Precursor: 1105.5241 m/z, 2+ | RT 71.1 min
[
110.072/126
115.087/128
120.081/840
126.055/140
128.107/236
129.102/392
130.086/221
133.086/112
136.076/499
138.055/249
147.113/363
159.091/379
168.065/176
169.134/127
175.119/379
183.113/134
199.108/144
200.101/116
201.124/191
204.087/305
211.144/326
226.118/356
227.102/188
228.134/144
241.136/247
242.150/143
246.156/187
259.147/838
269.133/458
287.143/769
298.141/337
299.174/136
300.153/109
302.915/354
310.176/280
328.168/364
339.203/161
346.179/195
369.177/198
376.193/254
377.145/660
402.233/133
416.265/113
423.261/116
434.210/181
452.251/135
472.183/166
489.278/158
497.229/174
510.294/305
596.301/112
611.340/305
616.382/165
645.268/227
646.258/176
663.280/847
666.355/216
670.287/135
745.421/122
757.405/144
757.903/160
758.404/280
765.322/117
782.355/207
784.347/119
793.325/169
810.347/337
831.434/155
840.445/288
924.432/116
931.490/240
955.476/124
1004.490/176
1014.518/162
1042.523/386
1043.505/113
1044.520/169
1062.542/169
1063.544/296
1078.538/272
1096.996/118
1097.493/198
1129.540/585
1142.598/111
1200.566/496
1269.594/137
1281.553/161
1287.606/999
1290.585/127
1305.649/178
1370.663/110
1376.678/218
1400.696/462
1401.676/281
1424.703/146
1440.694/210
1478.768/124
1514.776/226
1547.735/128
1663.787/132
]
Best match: (+26.02)-LM(+15.99)FNDFLSASSDTQTSLYK
Match confidence: 0.80
Close rivals: -
Explained peaks: 120.081 = immonium F, 129.102 = y1-H2O, 130.086 = y1-NH3, 136.076 = immonium Y, 147.113 = y1, 183.113 = internal-LS-H2O, 201.124 = internal-LS, 259.147 = a2, 269.133 = b2-H2O, 287.143 = b2, 310.176 = y2, 377.145 = internal-FND, 423.261 = y3, 434.210 = b3, 510.294 = y4, 611.340 = y5, 645.268 = b5-H2O, 646.258 = b5-NH3, 663.280 = b5, 782.355 = a6, 793.325 = b6-NH3, 810.347 = b6, 840.445 = y7, 955.476 = y8, 1096.996 = precursor-NH3++, 1097.493 = precursor-NH3++ iso1, 1129.540 = y10, 1200.566 = y11, 1269.594 = y12-H2O, 1287.606 = y12, 1400.696 = y13, 1547.735 = y14

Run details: Material from Homo sapiens was analysed. Tissue or cells lysed in urea/thiourea/CHAPS buffer, sequential ultrafiltration (30, 10, 3 kDa); 3–10 kDa and <3 kDa fractions trypsin digested; nano C18 LC, data-dependent MS/MS on Orbitrap, Mascot search against ORF library. Digestion: trypsin. Acquisition: HCD on Orbitrap Fusion Lumos.